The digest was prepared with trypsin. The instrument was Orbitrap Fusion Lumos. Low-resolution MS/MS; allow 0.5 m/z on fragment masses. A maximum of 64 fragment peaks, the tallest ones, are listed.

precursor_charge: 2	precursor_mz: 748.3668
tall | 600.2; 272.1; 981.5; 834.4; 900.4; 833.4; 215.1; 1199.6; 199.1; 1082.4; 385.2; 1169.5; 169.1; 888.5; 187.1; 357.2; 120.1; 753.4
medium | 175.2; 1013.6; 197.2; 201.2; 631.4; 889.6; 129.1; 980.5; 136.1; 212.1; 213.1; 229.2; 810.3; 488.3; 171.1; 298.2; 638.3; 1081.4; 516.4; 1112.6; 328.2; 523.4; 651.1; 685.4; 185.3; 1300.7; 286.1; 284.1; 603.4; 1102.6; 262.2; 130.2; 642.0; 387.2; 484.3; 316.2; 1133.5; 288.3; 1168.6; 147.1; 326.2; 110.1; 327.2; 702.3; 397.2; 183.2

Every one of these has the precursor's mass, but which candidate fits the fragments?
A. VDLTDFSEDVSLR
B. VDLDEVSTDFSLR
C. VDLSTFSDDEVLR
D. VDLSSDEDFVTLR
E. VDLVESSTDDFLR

C; VDLSTFSDDEVLR. Matches among the b and y ions: 5 for A, 5 for B, 11 for C, 7 for D and 5 for E.

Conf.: confident
Fragment assignments:
175.2 → y1
288.3 → y2
631.4 → y5
833.4 → y7
980.5 → y8
1081.4 → y9
1168.6 → y10
215.1 → b2
328.2 → b3
197.2 → b2-H2O
397.2 → b4-H2O
187.1 → a2
387.2 → y3 or a4
516.4 → y4 or b5
120.1 → immonium F